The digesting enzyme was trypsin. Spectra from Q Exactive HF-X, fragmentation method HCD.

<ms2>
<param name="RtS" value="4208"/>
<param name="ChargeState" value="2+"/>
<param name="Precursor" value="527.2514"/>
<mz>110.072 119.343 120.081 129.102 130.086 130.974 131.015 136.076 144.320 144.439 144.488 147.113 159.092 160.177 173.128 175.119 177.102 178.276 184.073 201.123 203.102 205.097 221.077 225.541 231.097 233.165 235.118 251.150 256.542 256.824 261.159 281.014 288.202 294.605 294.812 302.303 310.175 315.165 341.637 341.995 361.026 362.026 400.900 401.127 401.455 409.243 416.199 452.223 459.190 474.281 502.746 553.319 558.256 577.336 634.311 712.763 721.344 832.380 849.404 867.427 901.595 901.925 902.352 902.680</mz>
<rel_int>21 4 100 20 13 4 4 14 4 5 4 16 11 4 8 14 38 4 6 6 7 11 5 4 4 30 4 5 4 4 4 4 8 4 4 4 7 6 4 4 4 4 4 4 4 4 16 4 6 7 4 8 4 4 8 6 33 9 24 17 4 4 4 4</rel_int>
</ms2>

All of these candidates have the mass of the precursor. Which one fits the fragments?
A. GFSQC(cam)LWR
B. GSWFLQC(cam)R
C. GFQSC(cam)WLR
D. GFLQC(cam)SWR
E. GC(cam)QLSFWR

Answer: C

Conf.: secure
Fragment ions:
mz,ion
120.081,F immonium
159.092,W immonium
175.119,y1
177.102,a2
205.097,b2
288.202,y2
416.199,y6-H2O(2+)
474.281,y3
634.311,y4
721.344,y5
832.380,y6-NH3
849.404,y6